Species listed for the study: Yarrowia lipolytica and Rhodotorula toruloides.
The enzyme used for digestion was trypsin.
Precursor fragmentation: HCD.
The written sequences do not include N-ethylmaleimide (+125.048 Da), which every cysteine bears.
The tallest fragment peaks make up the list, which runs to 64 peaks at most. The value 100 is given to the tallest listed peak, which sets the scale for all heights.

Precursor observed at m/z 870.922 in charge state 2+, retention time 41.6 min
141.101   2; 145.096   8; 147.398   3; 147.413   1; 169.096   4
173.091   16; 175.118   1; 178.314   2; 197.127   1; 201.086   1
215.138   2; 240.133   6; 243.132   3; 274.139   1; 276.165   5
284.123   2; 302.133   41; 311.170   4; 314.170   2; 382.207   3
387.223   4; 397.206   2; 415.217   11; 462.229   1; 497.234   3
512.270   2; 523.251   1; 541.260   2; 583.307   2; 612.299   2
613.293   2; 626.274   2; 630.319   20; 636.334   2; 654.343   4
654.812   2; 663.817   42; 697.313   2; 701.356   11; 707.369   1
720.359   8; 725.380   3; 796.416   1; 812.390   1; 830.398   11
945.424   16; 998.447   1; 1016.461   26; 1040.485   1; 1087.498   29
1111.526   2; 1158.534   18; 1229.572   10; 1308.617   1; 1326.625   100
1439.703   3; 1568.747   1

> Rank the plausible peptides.
TAELPAAAADEAPAGETR, confident, 99%

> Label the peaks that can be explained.
y14 = 1326.625, y14(2+) = 663.817, b3 = 302.133, y11 = 1087.498, y10 = 1016.461, y6 = 630.319, y12 = 1158.534, b2 = 173.091, y9 = 945.424, y7 = 701.356, y8 = 830.398, b4 = 415.217, y13 = 1229.572, a2 = 145.096, y15(2+) = 720.359, internal PAA = 240.133, y2 = 276.165, internal PAAA = 311.170, a4 = 387.223, b7 = 654.343, internal PA = 169.096, internal PAAAAD = 497.234, b8 = 725.380, y15 = 1439.703, internal PAAAA = 382.207, internal EL = 243.132, b7-H2O = 636.334, b4-H2O = 397.206, b6 = 583.307, b12 = 1111.526, internal EL-CO = 215.138, internal PA-CO = 141.101, internal AEL = 314.170, b5 = 512.270, b3-H2O = 284.123, y14-H2O(2+) = 654.812, y6-NH3 = 613.293, y16 = 1568.747, a3 = 274.139, y4 = 462.229, b8-H2O = 707.369, y1 = 175.118, y8-H2O = 812.390, b9 = 796.416, y14-H2O = 1308.617, internal AE = 201.086, b11 = 1040.485, y10-H2O = 998.447